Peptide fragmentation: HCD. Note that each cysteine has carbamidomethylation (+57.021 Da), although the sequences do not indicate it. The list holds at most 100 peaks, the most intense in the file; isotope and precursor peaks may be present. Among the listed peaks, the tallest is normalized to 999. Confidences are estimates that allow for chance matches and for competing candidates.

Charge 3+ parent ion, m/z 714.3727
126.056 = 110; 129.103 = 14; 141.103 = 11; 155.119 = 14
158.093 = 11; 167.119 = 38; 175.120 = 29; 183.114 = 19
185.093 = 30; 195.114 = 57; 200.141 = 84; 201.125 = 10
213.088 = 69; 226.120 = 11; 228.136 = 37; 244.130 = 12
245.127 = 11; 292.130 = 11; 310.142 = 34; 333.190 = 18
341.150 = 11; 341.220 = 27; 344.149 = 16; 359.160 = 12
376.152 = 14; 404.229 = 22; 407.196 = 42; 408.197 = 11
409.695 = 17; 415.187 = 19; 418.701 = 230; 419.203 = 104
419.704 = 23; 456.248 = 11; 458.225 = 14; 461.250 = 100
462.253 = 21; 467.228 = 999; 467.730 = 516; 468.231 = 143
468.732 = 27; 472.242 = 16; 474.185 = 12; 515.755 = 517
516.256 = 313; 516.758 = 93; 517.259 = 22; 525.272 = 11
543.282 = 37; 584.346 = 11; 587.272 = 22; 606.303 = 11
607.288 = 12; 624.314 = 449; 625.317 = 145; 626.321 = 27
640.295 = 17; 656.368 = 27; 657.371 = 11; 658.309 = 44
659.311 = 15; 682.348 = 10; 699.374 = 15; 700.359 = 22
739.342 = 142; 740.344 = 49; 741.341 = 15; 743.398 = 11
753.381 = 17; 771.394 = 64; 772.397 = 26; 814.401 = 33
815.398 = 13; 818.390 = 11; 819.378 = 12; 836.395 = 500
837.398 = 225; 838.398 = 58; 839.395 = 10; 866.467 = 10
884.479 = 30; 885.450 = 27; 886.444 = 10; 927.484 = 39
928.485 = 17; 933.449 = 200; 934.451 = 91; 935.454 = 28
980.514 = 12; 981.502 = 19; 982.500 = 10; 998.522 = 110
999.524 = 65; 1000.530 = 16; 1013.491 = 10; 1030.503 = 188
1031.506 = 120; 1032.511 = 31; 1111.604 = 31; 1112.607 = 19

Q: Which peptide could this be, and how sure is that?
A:
#1 NLLDKDDLAIPPPDYGAASR - 0.99

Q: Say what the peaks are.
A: 158.093 y1-NH3+; 167.119 PP-CO internal; 175.120 y1+; 185.093 PD-CO internal; 195.114 PP internal; 200.141 a2+; 213.088 PD internal; 228.136 b2+; 244.130 DK internal; 245.127 y2-NH3+; 292.130 YGA internal; 310.142 PPD internal; 333.190 y3+; 341.220 b3+; 344.149 DDL internal; 359.160 DKD internal; 376.152 PDY internal; 404.229 y4+; 407.196 PPPD internal; 408.197 PPPD internal isotope; 409.695 y8-H2O++; 415.187 DDLA internal; 418.701 y8++; 419.203 y8++ isotope; 419.704 y8++ 2nd isotope; 456.248 b4+; 458.225 y9-H2O++; 461.250 y5+; 462.253 y5+ isotope; 467.228 y9++; 467.730 y9++ isotope; 468.231 y9++ 2nd isotope; 468.732 y9++ 3rd isotope; 472.242 LDKD internal; 474.185 DKDD internal; 515.755 y10++; 516.256 y10++ isotope; 516.758 y10++ 2nd isotope; 517.259 y10++ 3rd isotope; 584.346 b5+; 606.303 y6-H2O+; 607.288 y6-NH3+; 624.314 y6+; 625.317 y6+ isotope; 626.321 y6+ 2nd isotope; 682.348 b6-NH3+; 699.374 b6+; 739.342 y7+; 740.344 y7+ isotope; 814.401 b7+; 815.398 b7+ isotope; 818.390 y8-H2O+; 836.395 y8+; 837.398 y8+ isotope; 838.398 y8+ 2nd isotope; 839.395 y8+ 3rd isotope; 927.484 b8+; 928.485 b8+ isotope; 933.449 y9+; 934.451 y9+ isotope; 935.454 y9+ 2nd isotope; 980.514 b9-H2O+; 981.502 b9-NH3+; 982.500 b9-NH3+ isotope; 998.522 b9+; 999.524 b9+ isotope; 1000.530 b9+ 2nd isotope; 1030.503 y10+; 1031.506 y10+ isotope; 1032.511 y10+ 2nd isotope; 1111.604 b10+; 1112.607 b10+ isotope

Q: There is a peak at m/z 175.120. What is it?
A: m/z 175.120, ion y1+, the last residue (R), charge 1+.